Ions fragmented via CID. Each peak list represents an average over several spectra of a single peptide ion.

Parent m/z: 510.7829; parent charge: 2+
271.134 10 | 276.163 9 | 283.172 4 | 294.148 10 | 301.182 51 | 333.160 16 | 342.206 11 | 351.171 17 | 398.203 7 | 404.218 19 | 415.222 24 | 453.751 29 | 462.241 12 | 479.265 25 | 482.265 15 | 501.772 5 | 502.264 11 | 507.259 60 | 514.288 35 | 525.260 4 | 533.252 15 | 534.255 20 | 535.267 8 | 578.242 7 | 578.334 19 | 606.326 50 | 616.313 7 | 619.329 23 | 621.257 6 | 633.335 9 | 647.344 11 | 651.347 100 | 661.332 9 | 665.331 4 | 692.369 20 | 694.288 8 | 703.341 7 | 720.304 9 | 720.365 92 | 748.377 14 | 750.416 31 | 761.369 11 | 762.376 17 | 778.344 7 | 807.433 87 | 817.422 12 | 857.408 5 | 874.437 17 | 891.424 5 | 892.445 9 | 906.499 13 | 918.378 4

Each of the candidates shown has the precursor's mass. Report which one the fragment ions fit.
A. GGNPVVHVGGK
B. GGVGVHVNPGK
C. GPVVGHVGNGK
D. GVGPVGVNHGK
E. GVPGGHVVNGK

Answer B: GGVGVHVNPGK.

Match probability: 99%
Identified fragments: 271.134 b4, 283.172 y3-H2O, 294.148 GVH internal, 301.182 y3, 351.171 HVN internal, 404.218 y8++, 415.222 y4, 453.751 y9++, 479.265 a6, 482.265 y10++, 501.772 p-H2O++, 502.264 p-NH3++, 507.259 b6, 514.288 y5, 578.334 a7, 606.326 b7, 651.347 y6, 692.369 a8, 703.341 b8-NH3, 720.365 b8, 750.416 y7, 807.433 y8, 817.422 b9, 857.408 b10-NH3, 874.437 b10, 906.499 y9